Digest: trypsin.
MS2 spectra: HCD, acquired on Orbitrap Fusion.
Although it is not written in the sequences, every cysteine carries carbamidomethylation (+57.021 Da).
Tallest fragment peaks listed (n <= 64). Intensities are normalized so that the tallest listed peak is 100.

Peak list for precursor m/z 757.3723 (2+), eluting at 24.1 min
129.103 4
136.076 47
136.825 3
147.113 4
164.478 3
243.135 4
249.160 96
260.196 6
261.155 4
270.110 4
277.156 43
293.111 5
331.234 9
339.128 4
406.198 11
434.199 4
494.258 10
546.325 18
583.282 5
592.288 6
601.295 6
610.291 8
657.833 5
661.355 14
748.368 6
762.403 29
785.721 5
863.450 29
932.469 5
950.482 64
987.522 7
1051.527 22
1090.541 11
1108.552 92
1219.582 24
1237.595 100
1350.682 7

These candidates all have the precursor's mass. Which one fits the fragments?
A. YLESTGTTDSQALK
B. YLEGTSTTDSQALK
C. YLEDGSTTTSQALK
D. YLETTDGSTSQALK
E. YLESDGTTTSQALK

B fits best. Counting the matched b and y ions gives 12 for A, 14 for B, 9 for C, 9 for D and 9 for E.

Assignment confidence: near certain, 99%
Ion assignments: 129.103 (y1-H2O); 136.076 (imm(Y)); 147.113 (y1); 243.135 (LE internal); 249.160 (a2); 260.196 (y2); 277.156 (b2); 331.234 (y3); 406.198 (b3); 546.325 (y5); 610.291 (y12-H2O^2); 661.355 (y6); 748.368 (p-H2O^2); 762.403 (y7); 863.450 (y8); 932.469 (y9-H2O); 950.482 (y9); 1051.527 (y10); 1090.541 (y11-H2O); 1108.552 (y11); 1219.582 (y12-H2O); 1237.595 (y12); 1350.682 (y13)